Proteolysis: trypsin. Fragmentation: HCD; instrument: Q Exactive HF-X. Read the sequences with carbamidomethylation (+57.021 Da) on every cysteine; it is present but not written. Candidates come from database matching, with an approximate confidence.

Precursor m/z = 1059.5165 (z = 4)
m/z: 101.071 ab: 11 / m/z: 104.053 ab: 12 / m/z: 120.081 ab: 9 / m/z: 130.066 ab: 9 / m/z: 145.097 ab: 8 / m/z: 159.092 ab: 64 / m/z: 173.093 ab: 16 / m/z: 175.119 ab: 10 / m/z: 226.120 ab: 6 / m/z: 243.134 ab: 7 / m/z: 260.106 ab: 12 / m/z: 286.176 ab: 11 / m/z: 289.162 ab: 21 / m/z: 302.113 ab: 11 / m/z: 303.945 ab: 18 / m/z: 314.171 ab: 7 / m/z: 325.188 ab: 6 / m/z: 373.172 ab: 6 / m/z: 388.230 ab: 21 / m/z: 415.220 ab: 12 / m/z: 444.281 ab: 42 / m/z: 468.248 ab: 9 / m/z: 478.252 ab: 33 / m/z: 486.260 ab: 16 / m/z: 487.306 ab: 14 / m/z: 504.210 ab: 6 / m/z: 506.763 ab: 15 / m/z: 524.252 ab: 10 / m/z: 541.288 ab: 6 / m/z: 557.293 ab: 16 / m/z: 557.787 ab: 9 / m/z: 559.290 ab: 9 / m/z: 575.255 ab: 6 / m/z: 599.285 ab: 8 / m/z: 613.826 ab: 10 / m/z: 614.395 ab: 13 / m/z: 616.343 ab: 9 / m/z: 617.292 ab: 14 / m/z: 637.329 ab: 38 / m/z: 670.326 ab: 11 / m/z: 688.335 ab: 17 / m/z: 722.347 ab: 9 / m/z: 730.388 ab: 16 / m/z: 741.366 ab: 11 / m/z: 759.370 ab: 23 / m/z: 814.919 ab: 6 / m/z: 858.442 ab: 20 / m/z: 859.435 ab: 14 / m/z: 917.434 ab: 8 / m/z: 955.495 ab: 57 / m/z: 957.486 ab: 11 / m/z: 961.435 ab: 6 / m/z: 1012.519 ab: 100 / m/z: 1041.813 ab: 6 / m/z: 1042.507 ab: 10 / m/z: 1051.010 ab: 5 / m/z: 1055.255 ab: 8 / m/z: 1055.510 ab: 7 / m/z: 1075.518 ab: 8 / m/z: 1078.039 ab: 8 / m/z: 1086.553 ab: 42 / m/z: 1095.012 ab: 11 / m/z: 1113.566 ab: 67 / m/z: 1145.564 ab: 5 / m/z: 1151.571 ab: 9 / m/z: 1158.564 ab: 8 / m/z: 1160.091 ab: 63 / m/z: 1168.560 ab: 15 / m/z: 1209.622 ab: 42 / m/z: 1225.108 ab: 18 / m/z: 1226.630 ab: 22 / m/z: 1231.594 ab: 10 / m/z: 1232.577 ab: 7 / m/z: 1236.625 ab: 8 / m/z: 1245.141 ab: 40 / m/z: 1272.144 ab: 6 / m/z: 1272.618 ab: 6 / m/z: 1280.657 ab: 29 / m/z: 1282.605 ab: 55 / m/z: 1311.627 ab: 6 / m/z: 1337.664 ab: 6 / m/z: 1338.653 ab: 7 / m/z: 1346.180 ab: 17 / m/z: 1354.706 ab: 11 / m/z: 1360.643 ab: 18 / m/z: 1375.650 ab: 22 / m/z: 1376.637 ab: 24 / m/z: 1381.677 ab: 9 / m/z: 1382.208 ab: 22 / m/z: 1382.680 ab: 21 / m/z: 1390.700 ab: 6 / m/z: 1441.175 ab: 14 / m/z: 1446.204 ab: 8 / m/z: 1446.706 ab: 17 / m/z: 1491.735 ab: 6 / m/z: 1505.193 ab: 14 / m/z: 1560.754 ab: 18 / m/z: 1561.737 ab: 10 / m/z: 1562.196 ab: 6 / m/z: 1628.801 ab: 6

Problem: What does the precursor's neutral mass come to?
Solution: 4234.037 Da, i.e. (m/z − 1.00728) × 4.

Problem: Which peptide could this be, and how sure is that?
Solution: GETVHLPCTFTLSPEDHGPLFIDWMQLTGPQNEVVNR
Assignment confidence: 0.99

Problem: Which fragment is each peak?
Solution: imm. Q (101.071), imm. M (104.053), imm. F (120.081), imm. W (159.092), y1 (175.119), internal PQ (226.120), internal MQ (260.106), y2 (289.162), internal DW (302.113), y3 (388.230), y8^2+ (478.252), y4 (487.306), y9^2+ (506.763), b5 (524.252), y10^2+ (557.293), y11^2+ (613.826), y5 (616.343), b6 (637.329), b13^2+ (722.347), y6 (730.388), y7 (858.442), b24^3+ (917.434), y8 (955.495), b17^2+ (961.435), y9 (1012.519), parent-NH3^4+ (1055.255), parent-NH3^4+ iso1 (1055.510), b20^2+ (1095.012), y10 (1113.566), b21^2+ (1168.560), y11-NH3 (1209.622), b22^2+ (1225.108), y11 (1226.630), b23^2+ (1282.605), y12-NH3 (1337.664), b12-H2O (1338.653), y12 (1354.706), b24^2+ (1375.650), b25^2+ (1441.175), b26^2+ (1505.193), b27^2+ (1561.737)
Further peaks fit a co-eluting peptide: TAIEAMAAVFGGTQSLHTNSFDEALGLPTVK (3+), giving b2 (173.093), b3 (286.176), b4 (415.220), y4 (444.281), b5 (486.260), b6 (617.292), b7 (688.335), b8 (759.370)